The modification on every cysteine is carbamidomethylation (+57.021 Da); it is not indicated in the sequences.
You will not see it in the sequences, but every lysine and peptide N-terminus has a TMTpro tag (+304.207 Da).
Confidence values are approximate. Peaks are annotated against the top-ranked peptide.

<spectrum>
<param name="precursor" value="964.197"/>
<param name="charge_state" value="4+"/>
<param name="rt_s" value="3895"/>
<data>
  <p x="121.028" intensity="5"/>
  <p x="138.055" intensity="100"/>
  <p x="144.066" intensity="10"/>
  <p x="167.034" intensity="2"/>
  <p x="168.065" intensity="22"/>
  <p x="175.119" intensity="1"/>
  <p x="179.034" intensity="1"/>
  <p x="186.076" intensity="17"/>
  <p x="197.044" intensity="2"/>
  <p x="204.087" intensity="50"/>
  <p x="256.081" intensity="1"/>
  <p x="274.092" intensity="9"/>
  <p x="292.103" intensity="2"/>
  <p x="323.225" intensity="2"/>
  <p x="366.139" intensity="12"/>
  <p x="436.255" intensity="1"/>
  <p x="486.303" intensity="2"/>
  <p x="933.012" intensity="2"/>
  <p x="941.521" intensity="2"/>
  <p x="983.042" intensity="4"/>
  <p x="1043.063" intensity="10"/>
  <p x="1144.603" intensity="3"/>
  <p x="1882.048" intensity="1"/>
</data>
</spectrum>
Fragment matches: 138.055 [oxonium HexNAc fragment], 144.066 [oxonium HexNAc fragment], 168.065 [oxonium HexNAc-2H2O], 175.119 [y1], 186.076 [oxonium HexNAc-H2O], 204.087 [oxonium HexNAc], 366.139 [oxonium HexHexNAc], 436.255 [b1], 486.303 [y4], 941.521 [Y0^2], 1043.063 [Y1^2], 1144.603 [Y2^2], 1882.048 [Y0]
Likeliest peptide: MIENGSLSFLPTLR, glycosylated (about 1972 Da of glycan, composition uncertain), 90%

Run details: The sample was obtained from Homo sapiens. Peptides were produced with trypsin as the protease. Instrument: Orbitrap Ascend (fragmentation by HCD).